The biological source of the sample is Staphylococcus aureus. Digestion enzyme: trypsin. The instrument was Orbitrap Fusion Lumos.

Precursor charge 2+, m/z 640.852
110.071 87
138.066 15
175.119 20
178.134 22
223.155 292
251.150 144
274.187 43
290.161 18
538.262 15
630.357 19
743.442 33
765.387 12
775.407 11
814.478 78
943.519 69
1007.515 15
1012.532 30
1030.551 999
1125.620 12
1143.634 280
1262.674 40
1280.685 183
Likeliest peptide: HISEALNLEVR [0.99]
PTMs: none; Calculated mass: 1279.6884 Da; Backbone bonds with an ion: 9 of 10; Order taken from the database: L8-E9
Labelled peaks:
110.071	imm(H)
175.119	y1
223.155	a2
251.150	b2
274.187	y2
538.262	b5
630.357	y5
743.442	y6
765.387	b7
814.478	y7
943.519	y8
1007.515	b9
1012.532	y9-H2O
1030.551	y9
1125.620	y10-H2O
1143.634	y10